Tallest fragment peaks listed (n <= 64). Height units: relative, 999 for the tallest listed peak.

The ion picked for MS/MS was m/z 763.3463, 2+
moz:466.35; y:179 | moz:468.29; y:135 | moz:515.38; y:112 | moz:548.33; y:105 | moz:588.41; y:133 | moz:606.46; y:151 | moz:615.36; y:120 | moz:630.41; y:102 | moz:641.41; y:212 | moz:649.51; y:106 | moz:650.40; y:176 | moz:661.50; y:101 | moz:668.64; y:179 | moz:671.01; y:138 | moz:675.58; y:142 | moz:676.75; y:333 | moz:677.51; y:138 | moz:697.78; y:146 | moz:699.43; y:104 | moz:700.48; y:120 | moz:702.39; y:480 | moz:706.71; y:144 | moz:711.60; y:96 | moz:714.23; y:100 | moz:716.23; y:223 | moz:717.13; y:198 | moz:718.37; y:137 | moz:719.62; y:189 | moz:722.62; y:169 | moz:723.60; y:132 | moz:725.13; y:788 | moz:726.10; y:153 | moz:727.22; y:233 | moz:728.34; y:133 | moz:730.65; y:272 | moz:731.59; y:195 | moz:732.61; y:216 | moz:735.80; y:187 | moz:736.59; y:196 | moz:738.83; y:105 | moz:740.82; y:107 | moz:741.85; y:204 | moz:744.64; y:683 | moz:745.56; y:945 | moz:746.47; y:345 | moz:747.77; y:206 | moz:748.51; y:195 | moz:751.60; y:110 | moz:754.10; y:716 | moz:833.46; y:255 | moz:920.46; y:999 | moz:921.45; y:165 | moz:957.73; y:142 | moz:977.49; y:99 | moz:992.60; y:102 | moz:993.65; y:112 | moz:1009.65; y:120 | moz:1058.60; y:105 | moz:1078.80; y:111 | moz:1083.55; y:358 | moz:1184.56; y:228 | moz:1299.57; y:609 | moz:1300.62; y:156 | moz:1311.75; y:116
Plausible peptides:
* LIDTYSMSM(ox)YSAK	98%
Mods: oxidation on M9
Error: -3.9 ppm
Intensity explained: 33%
Cleavages seen: 8 of 12
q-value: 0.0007
Organism: Butyrivibrio fibrisolvens
Measured neutral mass: 1524.678 Da
Order not shown by the fragments: Y10-K13
Ion assignments:
moz:466.35; y:179; annotation:unassigned | moz:468.29; y:135; annotation:y4 | moz:515.38; y:112; annotation:unassigned | moz:548.33; y:105; annotation:unassigned | moz:588.41; y:133; annotation:b5-H2O | moz:606.46; y:151; annotation:b5 | moz:615.36; y:120; annotation:y5 | moz:630.41; y:102; annotation:unassigned | moz:641.41; y:212; annotation:unassigned | moz:649.51; y:106; annotation:unassigned | moz:650.40; y:176; annotation:y11^2 | moz:661.50; y:101; annotation:unassigned | moz:668.64; y:179; annotation:unassigned | moz:671.01; y:138; annotation:unassigned | moz:675.58; y:142; annotation:unassigned | moz:676.75; y:333; annotation:unassigned | moz:677.51; y:138; annotation:unassigned | moz:697.78; y:146; annotation:unassigned | moz:699.43; y:104; annotation:unassigned | moz:700.48; y:120; annotation:unassigned | moz:702.39; y:480; annotation:y6 | moz:706.71; y:144; annotation:unassigned | moz:711.60; y:96; annotation:unassigned | moz:714.23; y:100; annotation:unassigned | moz:716.23; y:223; annotation:unassigned | moz:717.13; y:198; annotation:unassigned | moz:718.37; y:137; annotation:unassigned | moz:719.62; y:189; annotation:unassigned | moz:722.62; y:169; annotation:unassigned | moz:723.60; y:132; annotation:unassigned | moz:725.13; y:788; annotation:unassigned | moz:726.10; y:153; annotation:unassigned | moz:727.22; y:233; annotation:unassigned | moz:728.34; y:133; annotation:unassigned | moz:730.65; y:272; annotation:unassigned | moz:731.59; y:195; annotation:unassigned | moz:732.61; y:216; annotation:unassigned | moz:735.80; y:187; annotation:unassigned | moz:736.59; y:196; annotation:unassigned | moz:738.83; y:105; annotation:unassigned | moz:740.82; y:107; annotation:unassigned | moz:741.85; y:204; annotation:unassigned | moz:744.64; y:683; annotation:unassigned | moz:745.56; y:945; annotation:unassigned | moz:746.47; y:345; annotation:unassigned | moz:747.77; y:206; annotation:unassigned | moz:748.51; y:195; annotation:unassigned | moz:751.60; y:110; annotation:unassigned | moz:754.10; y:716; annotation:precursor-H2O^2 | moz:833.46; y:255; annotation:y7 | moz:920.46; y:999; annotation:y8 | moz:921.45; y:165; annotation:y8 isotope | moz:957.73; y:142; annotation:unassigned | moz:977.49; y:99; annotation:unassigned | moz:992.60; y:102; annotation:unassigned | moz:993.65; y:112; annotation:unassigned | moz:1009.65; y:120; annotation:unassigned | moz:1058.60; y:105; annotation:b9 | moz:1078.80; y:111; annotation:unassigned | moz:1083.55; y:358; annotation:y9 | moz:1184.56; y:228; annotation:y10 | moz:1299.57; y:609; annotation:y11 | moz:1300.62; y:156; annotation:y11 isotope | moz:1311.75; y:116; annotation:unassigned

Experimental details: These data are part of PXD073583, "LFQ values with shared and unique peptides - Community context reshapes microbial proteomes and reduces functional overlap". Cell pellets sonicated, proteins separated by SDS-PAGE with in-gel digestion, or S-Trap plus basic pH reversed-phase fractionation for pairwise pellets; supernatants enriched with StrataClean beads then gel. C18 nanoLC, CID data-dependent MS/MS on LTQ Orbitrap, Velos Pro or Elite. Sample details: medium: YCFA medium. Digestion was done with trypsin. Note that fragmentation was by CID. Expect fragment mass errors of up to 0.5 m/z.